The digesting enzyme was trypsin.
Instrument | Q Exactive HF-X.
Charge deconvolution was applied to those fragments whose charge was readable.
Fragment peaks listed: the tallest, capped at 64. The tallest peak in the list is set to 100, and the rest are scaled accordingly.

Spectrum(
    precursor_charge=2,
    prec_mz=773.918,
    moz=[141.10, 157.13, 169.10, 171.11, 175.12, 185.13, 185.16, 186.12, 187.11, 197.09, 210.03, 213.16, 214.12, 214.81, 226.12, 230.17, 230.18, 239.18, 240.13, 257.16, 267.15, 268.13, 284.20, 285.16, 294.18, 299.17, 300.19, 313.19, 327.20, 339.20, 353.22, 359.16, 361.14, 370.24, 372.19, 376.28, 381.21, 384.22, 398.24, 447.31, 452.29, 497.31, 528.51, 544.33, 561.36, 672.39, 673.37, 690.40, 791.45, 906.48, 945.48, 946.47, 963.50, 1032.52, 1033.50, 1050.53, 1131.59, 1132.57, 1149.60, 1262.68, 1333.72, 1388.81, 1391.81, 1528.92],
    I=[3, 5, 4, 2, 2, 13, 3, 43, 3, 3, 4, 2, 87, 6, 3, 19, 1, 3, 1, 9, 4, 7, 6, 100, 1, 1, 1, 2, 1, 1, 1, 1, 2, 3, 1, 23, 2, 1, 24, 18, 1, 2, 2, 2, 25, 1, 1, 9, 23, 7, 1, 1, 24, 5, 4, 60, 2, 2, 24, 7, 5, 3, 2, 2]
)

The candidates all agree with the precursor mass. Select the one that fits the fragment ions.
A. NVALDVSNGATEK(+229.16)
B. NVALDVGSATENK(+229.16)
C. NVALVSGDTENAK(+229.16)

Which one? C, NVALVSGDTENAK(+229.16). Ion matches (b and y): 7 for A, 8 for B and 15 for C.

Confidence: 0.99
Fragment annotation: 376.28 y1, 447.31 y2, 561.36 y3, 690.40 y4, 791.45 y5, 906.48 y6, 963.50 y7, 1050.53 y8, 1149.60 y9, 1262.68 y10, 1333.72 y11, 214.12 b2, 285.16 b3, 398.24 b4, 497.31 b5, 544.33 y3-NH3, 672.39 y4-H2O, 673.37 y4-NH3, 945.48 y7-H2O, 946.47 y7-NH3, 1032.52 y8-H2O, 1033.50 y8-NH3, 1131.59 y9-H2O, 1132.57 y9-NH3, 197.09 b2-NH3, 267.15 b3-H2O, 268.13 b3-NH3, 381.21 b4-NH3, 186.12 a2, 257.16 a3, 370.24 a4, 157.13 internal AL-CO, 169.10 internal VS-H2O, 171.11 internal VA, 185.13 internal AL, 185.16 internal LV-CO, 187.11 internal VS, 213.16 internal LV, 284.20 internal VAL, 300.19 internal LVS, 359.16 internal VSGD, 361.14 internal SGDT, 230.17 cleaved tag